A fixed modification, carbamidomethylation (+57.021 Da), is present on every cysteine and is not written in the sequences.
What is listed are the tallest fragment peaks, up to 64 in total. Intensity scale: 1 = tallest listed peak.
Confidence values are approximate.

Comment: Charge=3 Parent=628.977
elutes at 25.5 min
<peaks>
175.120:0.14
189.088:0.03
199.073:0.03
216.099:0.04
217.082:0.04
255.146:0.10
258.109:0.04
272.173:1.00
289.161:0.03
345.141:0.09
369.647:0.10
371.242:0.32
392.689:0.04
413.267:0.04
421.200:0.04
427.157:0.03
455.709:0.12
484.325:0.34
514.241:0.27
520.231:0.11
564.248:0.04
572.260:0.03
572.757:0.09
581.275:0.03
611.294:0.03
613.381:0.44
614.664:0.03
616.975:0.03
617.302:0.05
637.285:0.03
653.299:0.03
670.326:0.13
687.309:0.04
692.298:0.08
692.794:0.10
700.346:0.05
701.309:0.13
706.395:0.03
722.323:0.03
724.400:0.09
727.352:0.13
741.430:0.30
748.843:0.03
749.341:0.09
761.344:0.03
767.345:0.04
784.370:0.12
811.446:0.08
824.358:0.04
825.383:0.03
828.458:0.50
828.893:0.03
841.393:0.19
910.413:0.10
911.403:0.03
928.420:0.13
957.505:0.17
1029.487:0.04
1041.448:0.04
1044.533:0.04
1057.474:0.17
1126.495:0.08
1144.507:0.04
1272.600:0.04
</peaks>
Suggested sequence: QRNDVGGGGSESQELVPR (very likely)
Chemical formula: C75H125N27O30
Calculated mass: 1883.9086 Da
Species: Homo sapiens
Neutral mass: 1883.909 Da
Order not shown by the fragments: Q1-D4, Q13-E14
Interpreted peaks: 175.120 is y1 | 272.173 is y2 | 371.242 is y3 | 484.325 is y4 | 741.430 is y6 | 828.458 is y7 | 957.505 is y8 | 1044.533 is y9 | 1272.600 is y13 | 514.241 is b4 | 670.326 is b6 | 727.352 is b7 | 784.370 is b8 | 392.689 is b8++ | 841.393 is b9 | 421.200 is b9++ | 928.420 is b10 | 1057.474 is b11 | 1144.507 is b12 | 572.757 is b12++ | 701.309 is b14++ | 255.146 is y2-NH3 | 724.400 is y6-NH3 | 811.446 is y7-NH3 | 653.299 is b6-NH3 | 767.345 is b8-NH3 | 824.358 is b9-NH3 | 910.413 is b10-H2O | 911.403 is b10-NH3 | 455.709 is b10-H2O++ | 520.231 is b11-H2O++ | 1126.495 is b12-H2O | 564.248 is b12-NH3++ | 692.298 is b14-H2O++ | 692.794 is b14-NH3++ | 748.843 is b15-H2O++ | 749.341 is b15-NH3++ | 189.088 is SE-CO internal | 199.073 is SE-H2O internal | 216.099 is SQ internal | 217.082 is SE internal | 258.109 is QE internal | 345.141 is ESQ internal

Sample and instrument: Derived from Homo sapiens. Digestion: trypsin. Tandem mass spectra were obtained by HCD.